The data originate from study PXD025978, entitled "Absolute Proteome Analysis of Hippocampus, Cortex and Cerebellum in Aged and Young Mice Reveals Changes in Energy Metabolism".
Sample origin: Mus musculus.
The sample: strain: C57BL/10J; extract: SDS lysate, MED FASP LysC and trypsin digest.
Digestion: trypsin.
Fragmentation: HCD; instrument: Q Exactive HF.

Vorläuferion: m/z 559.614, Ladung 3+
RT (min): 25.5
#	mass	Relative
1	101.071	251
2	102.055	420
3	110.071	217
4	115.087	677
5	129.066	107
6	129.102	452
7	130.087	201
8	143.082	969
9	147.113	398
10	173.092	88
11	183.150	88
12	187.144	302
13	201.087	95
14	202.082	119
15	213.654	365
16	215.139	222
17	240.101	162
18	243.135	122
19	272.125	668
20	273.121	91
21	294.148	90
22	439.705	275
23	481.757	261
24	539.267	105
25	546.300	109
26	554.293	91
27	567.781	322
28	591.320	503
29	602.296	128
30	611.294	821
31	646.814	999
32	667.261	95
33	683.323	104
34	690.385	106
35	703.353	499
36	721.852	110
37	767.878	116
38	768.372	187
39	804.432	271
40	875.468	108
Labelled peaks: y1+ +K 147.113, y6+ 591.320, y7+ +V 690.385, y8+ +N 804.432, y9+ +A 875.468, y10++ +S 481.757, y11++ +D 539.267, y12++ +G 567.781, y13++ +S 611.294, y14++ +A 646.814, y15++ +L 703.353, y16++ +E 767.878, b2+ +AA 143.082, b3+ +E 272.125, y1-H2O+ 129.102, y1-NH3+ 130.087, y13-H2O++ 602.296, a2+ 115.087, int AE-CO 173.092, int AE 201.087, int EL-CO 215.139, int EL 243.135, int SAN 273.121, imm E 102.055
Top candidate: AAELASGDSANVSSRGGK
Probability: 99%
Lower-ranked matches: none
PTMs: none
Matched intensity: 76%
Bond coverage: 12 of 17
Protein: Phosphatidylinositol 4,5-bisphosphate 3-kinase catalytic subunit beta isoform (Pik3cb, Q8BTI9)
Observed mass: 1675.820 Da